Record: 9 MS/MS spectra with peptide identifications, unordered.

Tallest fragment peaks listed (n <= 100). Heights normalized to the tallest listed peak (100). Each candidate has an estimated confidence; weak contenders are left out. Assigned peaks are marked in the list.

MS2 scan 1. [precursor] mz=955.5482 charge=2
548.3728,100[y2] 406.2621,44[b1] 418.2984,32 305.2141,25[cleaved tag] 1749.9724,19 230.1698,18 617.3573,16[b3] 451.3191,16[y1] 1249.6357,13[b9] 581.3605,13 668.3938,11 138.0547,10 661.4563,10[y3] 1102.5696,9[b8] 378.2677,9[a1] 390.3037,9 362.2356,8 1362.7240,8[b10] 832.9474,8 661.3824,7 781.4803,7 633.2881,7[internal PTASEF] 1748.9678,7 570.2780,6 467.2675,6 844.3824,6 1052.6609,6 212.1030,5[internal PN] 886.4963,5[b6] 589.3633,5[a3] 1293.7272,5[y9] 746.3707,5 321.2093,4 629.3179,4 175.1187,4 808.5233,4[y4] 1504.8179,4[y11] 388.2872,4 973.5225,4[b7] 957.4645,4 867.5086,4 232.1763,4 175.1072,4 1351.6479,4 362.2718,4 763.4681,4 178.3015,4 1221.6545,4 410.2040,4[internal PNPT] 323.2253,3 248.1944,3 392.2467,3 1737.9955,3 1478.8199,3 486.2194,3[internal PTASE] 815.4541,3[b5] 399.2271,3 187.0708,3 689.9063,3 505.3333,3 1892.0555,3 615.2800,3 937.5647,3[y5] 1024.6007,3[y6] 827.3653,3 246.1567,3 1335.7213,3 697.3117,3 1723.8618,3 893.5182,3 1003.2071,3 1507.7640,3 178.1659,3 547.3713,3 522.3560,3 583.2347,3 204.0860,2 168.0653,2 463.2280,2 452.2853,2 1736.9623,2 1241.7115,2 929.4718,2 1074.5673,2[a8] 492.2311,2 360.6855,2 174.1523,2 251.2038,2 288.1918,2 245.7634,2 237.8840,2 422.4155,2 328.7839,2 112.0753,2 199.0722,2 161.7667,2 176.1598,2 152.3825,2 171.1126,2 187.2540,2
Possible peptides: {"(tmtpro)-TPNPTASEFIPK(tmtpro)": "confident"}
PTMs: a TMTpro tag on the N-terminus and a TMTpro tag on K12
Error: +0.6 ppm

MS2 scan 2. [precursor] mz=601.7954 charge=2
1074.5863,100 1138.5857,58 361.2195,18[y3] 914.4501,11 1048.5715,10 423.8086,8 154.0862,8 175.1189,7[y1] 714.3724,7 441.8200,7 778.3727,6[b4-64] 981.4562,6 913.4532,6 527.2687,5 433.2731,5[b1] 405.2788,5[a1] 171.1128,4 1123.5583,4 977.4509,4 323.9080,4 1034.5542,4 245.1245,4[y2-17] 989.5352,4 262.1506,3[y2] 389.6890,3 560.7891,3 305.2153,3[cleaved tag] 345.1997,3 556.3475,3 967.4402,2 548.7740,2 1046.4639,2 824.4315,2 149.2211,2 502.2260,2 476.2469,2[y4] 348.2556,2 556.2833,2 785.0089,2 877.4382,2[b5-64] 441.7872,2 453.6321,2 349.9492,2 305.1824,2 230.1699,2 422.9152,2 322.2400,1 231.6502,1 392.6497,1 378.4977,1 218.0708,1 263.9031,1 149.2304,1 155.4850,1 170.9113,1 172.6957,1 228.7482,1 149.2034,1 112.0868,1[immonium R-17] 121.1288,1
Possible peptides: {"(tmtpro)-QM(ox)M(ox)DVSR": "probable"}
PTMs: a TMTpro tag on the N-terminus, oxidation on M2 and oxidation on M3
Error: +0.6 ppm

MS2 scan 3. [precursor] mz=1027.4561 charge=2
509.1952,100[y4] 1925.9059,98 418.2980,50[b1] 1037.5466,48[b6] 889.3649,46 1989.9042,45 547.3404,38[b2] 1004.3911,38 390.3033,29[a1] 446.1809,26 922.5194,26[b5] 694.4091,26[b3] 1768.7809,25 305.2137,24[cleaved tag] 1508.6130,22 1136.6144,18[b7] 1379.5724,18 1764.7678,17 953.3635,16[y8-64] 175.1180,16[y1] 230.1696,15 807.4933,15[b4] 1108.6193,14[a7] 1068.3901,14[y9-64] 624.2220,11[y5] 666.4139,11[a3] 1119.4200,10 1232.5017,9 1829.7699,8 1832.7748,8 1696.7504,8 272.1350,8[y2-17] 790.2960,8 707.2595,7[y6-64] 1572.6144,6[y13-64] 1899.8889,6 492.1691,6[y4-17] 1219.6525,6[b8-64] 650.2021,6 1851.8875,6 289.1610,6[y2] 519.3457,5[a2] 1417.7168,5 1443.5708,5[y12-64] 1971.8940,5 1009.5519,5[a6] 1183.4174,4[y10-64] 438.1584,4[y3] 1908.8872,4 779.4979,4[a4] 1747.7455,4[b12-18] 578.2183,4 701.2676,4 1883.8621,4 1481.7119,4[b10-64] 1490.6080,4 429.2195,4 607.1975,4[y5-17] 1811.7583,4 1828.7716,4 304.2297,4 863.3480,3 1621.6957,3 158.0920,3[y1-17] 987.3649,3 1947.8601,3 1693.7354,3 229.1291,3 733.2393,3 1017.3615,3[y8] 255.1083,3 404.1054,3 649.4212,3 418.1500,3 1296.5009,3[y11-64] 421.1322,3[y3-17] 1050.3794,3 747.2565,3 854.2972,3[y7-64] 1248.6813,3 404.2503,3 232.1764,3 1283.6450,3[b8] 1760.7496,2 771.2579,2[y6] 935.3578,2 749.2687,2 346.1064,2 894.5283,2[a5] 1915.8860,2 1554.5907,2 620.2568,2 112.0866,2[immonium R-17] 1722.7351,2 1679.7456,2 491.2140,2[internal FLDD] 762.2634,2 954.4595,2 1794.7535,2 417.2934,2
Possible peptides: {"[+304.2071]-IEFLDDVM[+15.9949]M[+15.9949]DAC[+45.9877]NR": "probable"}

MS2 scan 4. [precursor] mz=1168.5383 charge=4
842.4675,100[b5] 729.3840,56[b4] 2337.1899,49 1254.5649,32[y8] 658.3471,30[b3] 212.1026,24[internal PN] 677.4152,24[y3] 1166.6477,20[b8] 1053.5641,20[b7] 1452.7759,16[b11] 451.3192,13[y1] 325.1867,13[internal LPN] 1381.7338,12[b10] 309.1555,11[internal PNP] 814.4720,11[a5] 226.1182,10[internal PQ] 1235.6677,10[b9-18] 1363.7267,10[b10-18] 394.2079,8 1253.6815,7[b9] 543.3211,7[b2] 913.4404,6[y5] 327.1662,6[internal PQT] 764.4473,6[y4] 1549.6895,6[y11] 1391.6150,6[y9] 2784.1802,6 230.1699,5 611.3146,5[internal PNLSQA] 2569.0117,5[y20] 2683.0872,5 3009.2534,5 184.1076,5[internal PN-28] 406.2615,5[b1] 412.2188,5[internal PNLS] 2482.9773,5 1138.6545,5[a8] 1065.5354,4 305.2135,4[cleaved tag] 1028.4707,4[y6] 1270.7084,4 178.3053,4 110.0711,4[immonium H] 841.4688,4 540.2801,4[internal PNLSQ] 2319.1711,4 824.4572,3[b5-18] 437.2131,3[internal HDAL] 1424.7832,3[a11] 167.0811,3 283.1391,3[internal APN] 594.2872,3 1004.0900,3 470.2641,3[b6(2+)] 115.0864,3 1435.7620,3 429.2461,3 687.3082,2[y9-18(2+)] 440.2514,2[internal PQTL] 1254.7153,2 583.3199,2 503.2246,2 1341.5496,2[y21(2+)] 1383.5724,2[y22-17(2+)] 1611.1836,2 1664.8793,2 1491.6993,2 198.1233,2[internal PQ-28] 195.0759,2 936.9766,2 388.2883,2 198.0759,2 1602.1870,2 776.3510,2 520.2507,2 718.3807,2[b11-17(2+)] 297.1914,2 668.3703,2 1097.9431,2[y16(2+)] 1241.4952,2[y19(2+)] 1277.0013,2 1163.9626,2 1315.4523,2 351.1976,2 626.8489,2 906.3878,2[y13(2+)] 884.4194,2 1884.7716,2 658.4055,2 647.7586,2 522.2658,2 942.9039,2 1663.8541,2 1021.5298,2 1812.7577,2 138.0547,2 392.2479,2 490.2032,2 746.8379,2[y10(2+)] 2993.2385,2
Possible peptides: {"[+304.2071]-THDALPNLSQAPNPQTLSGTEC[+45.9877]YAC[+45.9877]LGTHPEDC[+45.9877]SPEK[+304.2071]": "probable"}

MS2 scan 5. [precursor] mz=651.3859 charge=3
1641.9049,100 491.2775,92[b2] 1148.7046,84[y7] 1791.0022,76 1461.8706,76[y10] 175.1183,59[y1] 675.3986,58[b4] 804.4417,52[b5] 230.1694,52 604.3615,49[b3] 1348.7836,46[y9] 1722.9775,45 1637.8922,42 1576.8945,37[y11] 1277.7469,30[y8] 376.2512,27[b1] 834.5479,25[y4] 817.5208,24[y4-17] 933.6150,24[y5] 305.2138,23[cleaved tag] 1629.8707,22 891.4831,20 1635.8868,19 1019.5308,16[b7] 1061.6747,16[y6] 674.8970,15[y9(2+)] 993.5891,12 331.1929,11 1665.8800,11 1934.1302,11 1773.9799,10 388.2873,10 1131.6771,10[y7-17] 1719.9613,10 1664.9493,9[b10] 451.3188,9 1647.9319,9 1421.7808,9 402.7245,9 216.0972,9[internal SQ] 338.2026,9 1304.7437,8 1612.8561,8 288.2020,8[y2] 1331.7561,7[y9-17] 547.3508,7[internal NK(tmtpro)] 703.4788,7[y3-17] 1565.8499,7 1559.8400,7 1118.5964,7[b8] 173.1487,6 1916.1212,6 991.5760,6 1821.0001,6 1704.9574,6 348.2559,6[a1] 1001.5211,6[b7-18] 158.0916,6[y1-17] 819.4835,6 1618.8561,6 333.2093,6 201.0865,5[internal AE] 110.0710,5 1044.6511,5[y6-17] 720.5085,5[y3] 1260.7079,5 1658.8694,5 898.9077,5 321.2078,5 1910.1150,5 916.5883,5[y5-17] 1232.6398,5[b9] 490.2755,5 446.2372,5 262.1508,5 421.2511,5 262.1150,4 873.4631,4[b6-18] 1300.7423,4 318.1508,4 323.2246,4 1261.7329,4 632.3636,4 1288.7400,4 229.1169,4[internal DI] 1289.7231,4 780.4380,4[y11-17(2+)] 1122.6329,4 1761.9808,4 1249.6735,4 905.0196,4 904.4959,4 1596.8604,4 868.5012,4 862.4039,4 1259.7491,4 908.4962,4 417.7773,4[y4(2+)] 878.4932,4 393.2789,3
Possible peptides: {"(tmtpro)-ADIAESQVNK(tmtpro)LR": "confident"}
PTMs: a TMTpro tag on the N-terminus and a TMTpro tag on K10
Error: +0.6 ppm

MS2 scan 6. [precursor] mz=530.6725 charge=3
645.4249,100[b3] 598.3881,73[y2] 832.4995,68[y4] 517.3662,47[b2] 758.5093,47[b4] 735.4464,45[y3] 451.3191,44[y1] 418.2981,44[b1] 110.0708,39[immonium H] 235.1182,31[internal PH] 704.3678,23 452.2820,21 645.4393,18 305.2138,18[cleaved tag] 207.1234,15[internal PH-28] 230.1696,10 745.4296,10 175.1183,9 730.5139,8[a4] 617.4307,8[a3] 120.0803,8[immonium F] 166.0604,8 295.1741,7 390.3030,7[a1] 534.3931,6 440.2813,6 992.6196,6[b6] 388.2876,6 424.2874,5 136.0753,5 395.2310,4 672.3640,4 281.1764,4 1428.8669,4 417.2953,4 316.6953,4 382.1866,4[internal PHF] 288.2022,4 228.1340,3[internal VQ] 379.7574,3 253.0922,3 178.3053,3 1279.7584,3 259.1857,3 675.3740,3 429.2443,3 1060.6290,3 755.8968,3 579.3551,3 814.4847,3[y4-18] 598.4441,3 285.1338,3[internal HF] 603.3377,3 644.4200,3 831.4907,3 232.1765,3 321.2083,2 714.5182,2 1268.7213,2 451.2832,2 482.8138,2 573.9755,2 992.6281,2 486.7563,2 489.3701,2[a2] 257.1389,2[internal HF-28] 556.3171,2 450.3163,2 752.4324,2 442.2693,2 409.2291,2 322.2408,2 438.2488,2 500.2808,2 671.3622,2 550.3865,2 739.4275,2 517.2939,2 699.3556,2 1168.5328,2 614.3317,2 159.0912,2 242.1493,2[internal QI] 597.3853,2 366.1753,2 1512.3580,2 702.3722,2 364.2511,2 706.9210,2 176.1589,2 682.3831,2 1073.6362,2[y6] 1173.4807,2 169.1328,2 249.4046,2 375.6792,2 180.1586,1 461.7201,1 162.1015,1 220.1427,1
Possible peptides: {"(tmtpro)-LVQIPHFK(tmtpro)": "confident"}
PTMs: a TMTpro tag on the N-terminus and a TMTpro tag on K8
Error: +0.4 ppm

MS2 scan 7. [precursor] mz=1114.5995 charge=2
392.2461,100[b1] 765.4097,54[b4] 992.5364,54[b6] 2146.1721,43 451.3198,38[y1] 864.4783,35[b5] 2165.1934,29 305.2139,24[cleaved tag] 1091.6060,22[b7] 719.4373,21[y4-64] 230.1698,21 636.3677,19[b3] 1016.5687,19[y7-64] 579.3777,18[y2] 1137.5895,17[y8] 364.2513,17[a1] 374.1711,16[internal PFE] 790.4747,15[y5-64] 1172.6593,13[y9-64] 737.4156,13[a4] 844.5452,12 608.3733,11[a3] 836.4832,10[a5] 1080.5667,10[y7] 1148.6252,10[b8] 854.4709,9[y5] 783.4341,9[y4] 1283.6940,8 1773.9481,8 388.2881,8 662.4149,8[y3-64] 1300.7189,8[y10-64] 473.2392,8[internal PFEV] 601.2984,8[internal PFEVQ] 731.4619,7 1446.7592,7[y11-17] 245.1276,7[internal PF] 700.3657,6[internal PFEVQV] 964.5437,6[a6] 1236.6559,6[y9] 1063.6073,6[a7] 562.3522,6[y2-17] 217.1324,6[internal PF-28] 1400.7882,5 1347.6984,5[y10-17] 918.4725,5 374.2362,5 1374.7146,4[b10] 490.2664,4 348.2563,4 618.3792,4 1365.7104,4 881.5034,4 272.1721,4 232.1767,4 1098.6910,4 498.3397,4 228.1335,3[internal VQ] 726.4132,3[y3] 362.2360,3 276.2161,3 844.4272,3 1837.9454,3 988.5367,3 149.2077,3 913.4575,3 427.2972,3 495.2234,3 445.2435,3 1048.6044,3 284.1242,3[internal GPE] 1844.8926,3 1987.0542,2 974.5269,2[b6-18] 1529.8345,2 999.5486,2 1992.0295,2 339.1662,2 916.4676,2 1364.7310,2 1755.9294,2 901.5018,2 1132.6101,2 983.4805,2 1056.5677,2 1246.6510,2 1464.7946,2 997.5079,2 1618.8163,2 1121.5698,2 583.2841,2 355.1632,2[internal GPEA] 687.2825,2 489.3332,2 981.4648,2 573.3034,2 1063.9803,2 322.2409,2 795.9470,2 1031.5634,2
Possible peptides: {"(tmtpro)-SPFEVQVGPEAGM(ox)QK(tmtpro)": "confident"}
PTMs: a TMTpro tag on the N-terminus, oxidation on M13 and a TMTpro tag on K15
Error: +1.8 ppm

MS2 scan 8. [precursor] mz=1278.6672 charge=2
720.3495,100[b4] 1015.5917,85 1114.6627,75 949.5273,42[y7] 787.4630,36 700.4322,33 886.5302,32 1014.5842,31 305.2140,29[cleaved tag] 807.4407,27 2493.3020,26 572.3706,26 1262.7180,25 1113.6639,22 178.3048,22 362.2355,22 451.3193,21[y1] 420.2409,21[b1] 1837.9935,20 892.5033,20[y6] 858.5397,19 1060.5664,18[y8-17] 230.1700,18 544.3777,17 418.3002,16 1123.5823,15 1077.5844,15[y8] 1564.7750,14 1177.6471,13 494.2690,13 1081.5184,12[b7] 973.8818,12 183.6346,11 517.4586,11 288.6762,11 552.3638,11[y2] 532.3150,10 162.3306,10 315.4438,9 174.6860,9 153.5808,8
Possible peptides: {"(tmtpro)-DNADPYTWLVQGPGGETK(tmtpro)": "probable"}
PTMs: a TMTpro tag on the N-terminus and a TMTpro tag on K18
Error: +1.8 ppm

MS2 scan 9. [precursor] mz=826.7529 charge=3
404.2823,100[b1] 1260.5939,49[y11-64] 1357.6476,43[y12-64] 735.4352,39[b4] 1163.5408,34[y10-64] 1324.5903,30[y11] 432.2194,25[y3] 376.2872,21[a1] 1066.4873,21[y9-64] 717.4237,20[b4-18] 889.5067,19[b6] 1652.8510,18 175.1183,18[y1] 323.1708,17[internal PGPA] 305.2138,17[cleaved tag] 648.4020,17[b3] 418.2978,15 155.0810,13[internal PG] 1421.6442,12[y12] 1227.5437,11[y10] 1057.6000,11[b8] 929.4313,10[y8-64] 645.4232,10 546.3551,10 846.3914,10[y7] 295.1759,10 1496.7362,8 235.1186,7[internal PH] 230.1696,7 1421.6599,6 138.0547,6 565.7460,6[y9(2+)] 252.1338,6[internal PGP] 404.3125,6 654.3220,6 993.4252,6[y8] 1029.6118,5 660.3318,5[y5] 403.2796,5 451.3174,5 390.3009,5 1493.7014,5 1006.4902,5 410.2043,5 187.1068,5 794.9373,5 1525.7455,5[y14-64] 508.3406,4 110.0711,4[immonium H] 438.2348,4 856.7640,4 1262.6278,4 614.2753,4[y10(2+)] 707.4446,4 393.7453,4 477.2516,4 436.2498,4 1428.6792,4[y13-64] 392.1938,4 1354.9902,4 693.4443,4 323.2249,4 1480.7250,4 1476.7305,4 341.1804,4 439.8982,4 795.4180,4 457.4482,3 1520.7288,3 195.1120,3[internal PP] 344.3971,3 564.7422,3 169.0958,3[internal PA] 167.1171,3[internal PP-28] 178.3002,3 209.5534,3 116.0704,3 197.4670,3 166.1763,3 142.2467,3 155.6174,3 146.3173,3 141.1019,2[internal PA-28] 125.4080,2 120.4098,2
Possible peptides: {"(tmtpro)-VPFSPGPAPPPHM(ox)GELDQER": "confident"}
PTMs: a TMTpro tag on the N-terminus and oxidation on M13
Error: +1.4 ppm

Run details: Species sampled: Mus musculus. Proteomic atlas of aging across eight mouse tissues (aorta, brain, heart, kidney, liver, lung, gastrocnemius muscle, abdominal skin) from male mice aged 6, 15, 24 and 30 months, with 4 biological replicates per age. Whole-tissue lysates and, for five tissues, a low-soluble protein-enriched fraction were analysed with TMT16plex labelling, so each multiplexed run combines all ages. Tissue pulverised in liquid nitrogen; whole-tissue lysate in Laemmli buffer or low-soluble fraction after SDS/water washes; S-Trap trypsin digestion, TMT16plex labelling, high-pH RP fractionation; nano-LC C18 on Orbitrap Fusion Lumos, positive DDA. The digestion used trypsin. Data acquired on Orbitrap Fusion Lumos.